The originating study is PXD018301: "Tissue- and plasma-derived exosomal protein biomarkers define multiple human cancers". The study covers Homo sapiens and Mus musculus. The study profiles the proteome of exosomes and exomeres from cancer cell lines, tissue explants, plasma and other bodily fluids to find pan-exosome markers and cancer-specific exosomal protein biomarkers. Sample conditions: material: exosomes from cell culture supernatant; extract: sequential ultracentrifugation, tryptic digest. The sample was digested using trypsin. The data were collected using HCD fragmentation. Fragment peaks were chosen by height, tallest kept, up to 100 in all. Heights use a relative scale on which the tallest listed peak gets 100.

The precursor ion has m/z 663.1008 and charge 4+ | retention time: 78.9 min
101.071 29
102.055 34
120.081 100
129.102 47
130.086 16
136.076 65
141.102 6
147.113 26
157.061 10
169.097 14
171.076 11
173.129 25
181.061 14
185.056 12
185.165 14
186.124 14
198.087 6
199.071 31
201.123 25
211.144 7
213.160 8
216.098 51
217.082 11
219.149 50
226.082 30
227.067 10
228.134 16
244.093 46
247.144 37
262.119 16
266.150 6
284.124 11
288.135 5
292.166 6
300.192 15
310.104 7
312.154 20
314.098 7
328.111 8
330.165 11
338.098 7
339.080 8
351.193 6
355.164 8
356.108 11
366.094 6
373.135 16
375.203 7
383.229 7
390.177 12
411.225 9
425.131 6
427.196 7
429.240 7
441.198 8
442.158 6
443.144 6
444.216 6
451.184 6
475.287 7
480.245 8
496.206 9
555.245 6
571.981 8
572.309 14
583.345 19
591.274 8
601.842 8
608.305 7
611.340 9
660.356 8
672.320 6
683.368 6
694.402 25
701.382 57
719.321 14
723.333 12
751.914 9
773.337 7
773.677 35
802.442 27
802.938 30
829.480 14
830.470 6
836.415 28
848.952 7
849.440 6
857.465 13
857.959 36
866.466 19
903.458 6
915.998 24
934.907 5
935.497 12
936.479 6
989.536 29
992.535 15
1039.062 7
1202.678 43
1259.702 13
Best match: NEESLVFVQTDK[+57.0215]PIYKPEQTVK
Confidence: 0.85
Close rivals: NEESLVFVQTD[+57.0215]KPIYKPEQTVK - 0.05
The fragments leave the site open.
Modifications: carbamidomethylation on K12 | Chemical formula: C119H189N29O39 | Calculated mass: 2648.3697 Da | Bonds covered: 15 of 21 | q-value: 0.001 | Neutral mass: 2648.374 Da
Fragment annotation, assuming the first:
147.113,y1
475.287,y4
701.382,y6
351.193,y6²⁺
829.480,y7
992.535,y8
1202.678,y10
601.842,y10²⁺
694.402,y11²⁺
751.914,y12²⁺
802.442,y13²⁺
866.466,y14²⁺
915.998,y15²⁺
989.536,y16²⁺
1039.062,y17²⁺
244.093,b2
373.135,b3
672.320,b6
129.102,y1-H2O
130.086,y1-NH3
683.368,y6-H2O
857.465,y14-H2O²⁺
857.959,y14-NH3²⁺
226.082,b2-H2O
227.067,b2-NH3
356.108,b3-NH3
442.158,b4-H2O
443.144,b4-NH3
555.245,b5-H2O
216.098,a2
173.129,internal SL-CO
185.165,internal LV-CO
199.071,internal ES-H2O
201.123,internal SL
211.144,internal PI
213.160,internal LV
217.082,internal ES
219.149,internal VF-CO
228.134,internal VQ
247.144,internal VF
292.166,internal YK
300.192,internal SLV
312.154,internal ESL-H2O
330.165,internal ESL
355.164,internal PEQ
375.203,internal FVQ
101.071,imm(Q)
102.055,imm(E)
120.081,imm(F)
136.076,imm(Y)
802.938,y13²⁺ iso1